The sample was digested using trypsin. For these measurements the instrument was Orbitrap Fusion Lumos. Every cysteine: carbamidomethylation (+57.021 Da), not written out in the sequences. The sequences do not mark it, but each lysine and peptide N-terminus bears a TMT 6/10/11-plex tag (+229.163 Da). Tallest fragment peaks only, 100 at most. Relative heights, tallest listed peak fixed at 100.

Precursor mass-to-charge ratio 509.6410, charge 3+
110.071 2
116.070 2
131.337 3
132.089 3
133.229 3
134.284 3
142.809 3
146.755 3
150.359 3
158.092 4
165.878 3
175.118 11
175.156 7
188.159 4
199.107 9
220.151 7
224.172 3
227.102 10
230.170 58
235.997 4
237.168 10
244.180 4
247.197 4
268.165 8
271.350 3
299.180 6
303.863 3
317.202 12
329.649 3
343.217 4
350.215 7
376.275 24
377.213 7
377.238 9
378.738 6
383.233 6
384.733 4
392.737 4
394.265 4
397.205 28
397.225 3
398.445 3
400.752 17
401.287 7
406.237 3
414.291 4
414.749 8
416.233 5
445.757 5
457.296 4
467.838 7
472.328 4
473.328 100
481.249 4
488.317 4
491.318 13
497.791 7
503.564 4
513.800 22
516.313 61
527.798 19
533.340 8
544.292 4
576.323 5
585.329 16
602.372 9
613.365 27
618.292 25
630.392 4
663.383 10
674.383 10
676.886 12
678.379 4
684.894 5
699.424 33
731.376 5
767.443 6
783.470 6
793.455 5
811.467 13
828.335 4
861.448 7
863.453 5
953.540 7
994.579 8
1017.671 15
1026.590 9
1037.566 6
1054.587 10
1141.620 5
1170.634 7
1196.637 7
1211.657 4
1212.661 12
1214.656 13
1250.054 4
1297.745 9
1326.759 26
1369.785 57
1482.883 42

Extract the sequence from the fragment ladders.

The precursor has m/z 509.6410 and charge 3+, which gives a neutral mass of 1525.901 Da.

y-ion ladder, read starting at the C-terminus, from H2O plus a proton (19.018):
y1 376.275: +357.257 = K(+229.16)
y2 473.328: +97.053 = P
y3 602.372: +129.044 = E
y4 699.424: +97.052 = P
y? 994.579: +295.155 = unidentified residues
Step from the last y ion to MH+: 532.33 = possibly F + R, after taking off the terminal +229.16 (order not shown)

From the N-terminus, the b series, with one proton (1.007) as its origin:
b1 377.238: +376.231 = F with the terminal +229.16
b2 533.340: +156.102 = R
b3 630.392: +97.052 = P
b? 1054.587: +424.195 = unidentified residues
From the last b ion up to MH+ less water: 454.31 = possibly K(+229.16) + P (order not shown)

Across the two ladders, b 630.392 to the complement of y 699.424: 198.10 = possibly P + T (order not shown)

The steps fix FRP{198.10}PEPK, where a mass stands for residues that they leave open.

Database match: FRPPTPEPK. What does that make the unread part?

198.10: PT, 198.100 by calculation
Total: 1525.902 Da calculated, 1525.901 Da from the precursor.

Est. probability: 99%
Fragment ions: whole tag = 230.170 | y2^2 = 237.168 | y4^2 = 350.215 | y1 = 376.275 | b1 = 377.238 | b5-NH3^2 = 406.237 | b5^2 = 414.749 | y2 = 473.328 | y7^2 = 497.791 | b2-NH3 = 516.313 | b7^2 = 527.798 | b2 = 533.340 | b8^2 = 576.323 | y3 = 602.372 | b3-NH3 = 613.365 | b3 = 630.392 | y4 = 699.424 | b5-NH3 = 811.467 | y7 = 994.579 | a7 = 1026.590 | b7-NH3 = 1037.566 | b7 = 1054.587